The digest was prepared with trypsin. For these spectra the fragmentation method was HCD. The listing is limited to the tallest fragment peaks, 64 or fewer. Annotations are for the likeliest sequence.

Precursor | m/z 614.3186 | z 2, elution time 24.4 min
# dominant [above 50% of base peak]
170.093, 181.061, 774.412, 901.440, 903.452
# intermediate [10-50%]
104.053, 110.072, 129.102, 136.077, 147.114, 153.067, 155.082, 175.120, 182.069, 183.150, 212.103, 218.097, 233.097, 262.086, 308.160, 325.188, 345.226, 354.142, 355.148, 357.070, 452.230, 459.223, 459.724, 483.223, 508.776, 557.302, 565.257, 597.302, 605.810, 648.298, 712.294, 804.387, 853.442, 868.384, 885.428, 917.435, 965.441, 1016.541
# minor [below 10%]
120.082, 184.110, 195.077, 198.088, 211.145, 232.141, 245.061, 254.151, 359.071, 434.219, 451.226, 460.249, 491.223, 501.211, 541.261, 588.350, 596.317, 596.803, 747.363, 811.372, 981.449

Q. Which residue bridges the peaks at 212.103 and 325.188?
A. The distance between the peaks is 113.085, which fits the residue mass of leucine or isoleucine (L/I), 113.084.

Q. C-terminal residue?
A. Arginine (R).

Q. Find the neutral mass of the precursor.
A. Taking the proton mass 1.00728 off the m/z and then multiplying by 2 gives 1226.623 Da.

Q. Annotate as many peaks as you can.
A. 175.120 -> y1+, 184.110 -> a2+, 195.077 -> b2-NH3+, 212.103 -> b2+, 308.160 -> b3-NH3+, 325.188 -> b3+, 345.226 -> y3+, 452.230 -> y8++, 460.249 -> y4+, 508.776 -> y9++, 557.302 -> y10++, 588.350 -> y5+, 605.810 -> precursor-NH3++, 774.412 -> y7+, 903.452 -> y8+, 1016.541 -> y9+

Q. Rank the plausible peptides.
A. NPLEGEKDVAR 0.90

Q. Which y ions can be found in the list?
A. y1, y3, y4, y5, y7, y8, y9 and y10.

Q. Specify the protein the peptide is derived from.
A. L-lactate dehydrogenase (cytochrome) (CYB2, P00175), residues 284 to 294.

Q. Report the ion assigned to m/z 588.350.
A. The peak at m/z 588.350 comes from y5+, that is, the last 5 residues (KDVAR), charge 1+.

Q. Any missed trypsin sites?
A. 1: after K7.